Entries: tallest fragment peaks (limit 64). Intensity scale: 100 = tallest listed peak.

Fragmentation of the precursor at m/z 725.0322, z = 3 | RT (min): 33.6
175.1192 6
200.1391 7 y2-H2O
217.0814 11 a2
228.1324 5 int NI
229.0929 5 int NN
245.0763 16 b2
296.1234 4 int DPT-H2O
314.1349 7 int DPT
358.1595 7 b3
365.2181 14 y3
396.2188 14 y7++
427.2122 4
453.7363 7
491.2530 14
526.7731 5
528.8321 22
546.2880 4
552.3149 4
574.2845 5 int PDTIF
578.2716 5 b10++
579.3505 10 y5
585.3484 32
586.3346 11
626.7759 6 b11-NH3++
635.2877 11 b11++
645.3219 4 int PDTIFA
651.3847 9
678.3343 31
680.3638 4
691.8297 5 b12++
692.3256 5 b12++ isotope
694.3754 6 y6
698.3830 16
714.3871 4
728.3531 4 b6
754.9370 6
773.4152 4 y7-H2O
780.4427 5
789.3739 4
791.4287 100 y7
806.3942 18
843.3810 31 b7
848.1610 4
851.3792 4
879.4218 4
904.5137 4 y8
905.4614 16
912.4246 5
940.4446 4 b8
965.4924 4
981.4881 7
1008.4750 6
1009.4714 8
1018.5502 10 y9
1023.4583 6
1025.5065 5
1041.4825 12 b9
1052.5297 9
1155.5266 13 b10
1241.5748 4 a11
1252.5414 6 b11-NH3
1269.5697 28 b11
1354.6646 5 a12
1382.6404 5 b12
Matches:
- DEIVRDDPTNNIPDTIFAK	99%
Modified residues: none; Molecular formula: C94H149N25O34; Monoisotopic mass: 2172.0699 Da; Error: +2.2 ppm; Matched intensity: 57%; Bond coverage: 12 of 18; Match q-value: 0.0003; Order taken from the database: D1-E2, V4-D6, T15-I16, F17-K19

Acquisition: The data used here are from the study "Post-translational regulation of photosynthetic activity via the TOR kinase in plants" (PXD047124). The sample was prepared from Nicotiana benthamiana. The sample: material: leaf; treatment: vehicle (DMSO). Protein digestion was performed with trypsin. The instrument was Q Exactive, and the fragmentation method was HCD.